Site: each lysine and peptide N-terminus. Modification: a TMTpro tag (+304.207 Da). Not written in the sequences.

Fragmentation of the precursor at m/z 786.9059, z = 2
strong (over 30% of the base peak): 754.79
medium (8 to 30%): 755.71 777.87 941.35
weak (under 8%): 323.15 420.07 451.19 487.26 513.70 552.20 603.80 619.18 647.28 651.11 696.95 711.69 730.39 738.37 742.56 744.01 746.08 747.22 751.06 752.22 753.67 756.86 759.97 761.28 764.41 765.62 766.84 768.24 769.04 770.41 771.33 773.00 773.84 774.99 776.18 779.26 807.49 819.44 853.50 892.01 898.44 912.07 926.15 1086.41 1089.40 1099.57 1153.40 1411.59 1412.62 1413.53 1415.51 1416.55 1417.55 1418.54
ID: DQVM[+15.9949]YEALQR
Estimated confidence: good
Mods: oxidation on M4 | Formula: C61[13C]7H110N16[15N]2O22S | Calculated monoisotopic mass: 1571.7938 Da | Intensity explained: 11% | Bonds covered: 2 of 9 | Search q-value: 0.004 | From protein: Nuclear valosin-containing protein-like (Nvl, Q9DBY8) | Residues the ladder does not order: Q2-M4, Y5-R10
Peak assignments:
420.07  b1
776.18  b4-H2O
777.87  prec-H2O^2
779.26  y6
1153.40  y9

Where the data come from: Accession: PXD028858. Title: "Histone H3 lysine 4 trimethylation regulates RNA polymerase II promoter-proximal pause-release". Material from Mus musculus was analysed. The sample: strain: E14 embryonic stem cells, DPY30-mAID; material: cells; extract: immunoprecipitate; mixed conditions: vehicle (DMSO) 0 h and auxin 8 h; anti-RNA polymerase II and IgG control pull-downs. The digestion used trypsin. Note that the data were acquired on Orbitrap Fusion Lumos with CID fragmentation. Fragment masses are of low resolution, good to about 0.5 m/z.